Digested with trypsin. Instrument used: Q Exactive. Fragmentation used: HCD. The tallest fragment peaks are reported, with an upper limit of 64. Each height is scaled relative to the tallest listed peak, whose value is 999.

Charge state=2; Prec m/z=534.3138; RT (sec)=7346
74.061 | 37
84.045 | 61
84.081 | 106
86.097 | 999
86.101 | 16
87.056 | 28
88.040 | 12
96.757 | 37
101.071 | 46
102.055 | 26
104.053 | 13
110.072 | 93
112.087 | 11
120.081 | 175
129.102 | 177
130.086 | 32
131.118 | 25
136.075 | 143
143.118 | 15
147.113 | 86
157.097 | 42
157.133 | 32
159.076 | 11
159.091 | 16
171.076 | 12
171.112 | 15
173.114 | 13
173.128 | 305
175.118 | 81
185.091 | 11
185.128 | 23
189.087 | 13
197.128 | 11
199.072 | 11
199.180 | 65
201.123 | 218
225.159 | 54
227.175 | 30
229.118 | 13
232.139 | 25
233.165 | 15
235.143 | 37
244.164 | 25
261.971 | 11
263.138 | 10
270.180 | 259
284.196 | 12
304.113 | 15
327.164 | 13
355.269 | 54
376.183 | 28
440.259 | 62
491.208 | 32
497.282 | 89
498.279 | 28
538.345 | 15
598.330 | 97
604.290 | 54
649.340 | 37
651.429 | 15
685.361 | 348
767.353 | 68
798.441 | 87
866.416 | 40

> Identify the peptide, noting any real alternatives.
VGLISTGPPAR
Estimated confidence: 99%

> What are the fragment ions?
Imm-T	74.06
Imm-L/I	86.10
Imm-R-NH3	112.09
a2	129.10
int GL-CO	143.12
b2	157.10
int TG	159.08
int ST-H2O	171.08
int GL	171.11
y1	175.12
int ST	189.09
int LI-CO	199.18
int LI	227.18
b3	270.18
int GLI	284.20
y4	440.26
y5	497.28
y6	598.33
y7	685.36
y8	798.44
Looks chimeric with: SLVYLDNDK (2+), giving y1 147.11, b2 201.12, y3 376.18, y4 491.21, y5 604.29, y6 767.35